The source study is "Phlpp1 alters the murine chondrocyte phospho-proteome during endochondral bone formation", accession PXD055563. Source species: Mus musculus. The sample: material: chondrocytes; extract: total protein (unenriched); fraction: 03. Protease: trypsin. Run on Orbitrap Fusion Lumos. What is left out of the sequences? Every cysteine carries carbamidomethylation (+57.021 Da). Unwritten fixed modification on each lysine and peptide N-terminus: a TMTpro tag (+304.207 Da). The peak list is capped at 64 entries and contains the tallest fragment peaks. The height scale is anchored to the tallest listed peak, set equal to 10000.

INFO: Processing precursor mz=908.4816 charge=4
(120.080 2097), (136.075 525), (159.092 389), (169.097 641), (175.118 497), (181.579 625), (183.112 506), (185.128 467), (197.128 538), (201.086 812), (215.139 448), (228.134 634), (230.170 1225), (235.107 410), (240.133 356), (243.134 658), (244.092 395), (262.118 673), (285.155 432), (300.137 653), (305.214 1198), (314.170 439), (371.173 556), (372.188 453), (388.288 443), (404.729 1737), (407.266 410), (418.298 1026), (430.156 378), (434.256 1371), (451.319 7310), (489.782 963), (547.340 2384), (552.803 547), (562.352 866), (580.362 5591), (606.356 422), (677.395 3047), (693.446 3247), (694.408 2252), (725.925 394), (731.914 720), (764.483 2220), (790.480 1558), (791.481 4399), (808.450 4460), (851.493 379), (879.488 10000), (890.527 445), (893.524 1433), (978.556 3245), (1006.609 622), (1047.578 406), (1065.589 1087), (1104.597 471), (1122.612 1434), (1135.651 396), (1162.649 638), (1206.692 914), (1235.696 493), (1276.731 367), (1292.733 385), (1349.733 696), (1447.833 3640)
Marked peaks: 879.488 is b5+, 451.319 is y1+, 580.362 is y2+, 808.450 is b4+, 693.446 is y3+, 978.556 is b6+, 547.340 is b2+, 694.408 is b3+, 764.483 is y4+, 120.080 is imm(F), 1122.612 is b8+, 893.524 is y5+, 434.256 is b1+, 305.214 is tag ion, 1065.589 is b7+, 1206.692 is y8+, 562.352 is y2-H2O+, 201.086 is EA internal, 1349.733 is b10+, 262.118 is FN internal, 243.134 is EI internal, 228.134 is LN internal, 1006.609 is y6+, 1235.696 is b9+, 1104.597 is b8-H2O+, 185.128 is LA internal, 372.188 is NAVS internal, 215.139 is EI-CO internal, 314.170 is LAE internal, 285.155 is NAV internal, 1047.578 is b7-H2O+, 1135.651 is y7+, 244.092 is NE internal, 851.493 is a5+, 430.156 is ADNE internal
Interpretation: ELFNAVSGLNISADNEADFLAEIEALEK
Confidence: 99%
Elemental formula: C149[13C]14H258N34[15N]4O54 | Calculated monoisotopic mass: 3629.8962 Da | Explained intensity: 68% | Cleavages seen: 18 of 27 | Taxon: Mus musculus | Precursor neutral mass: 3629.897 Da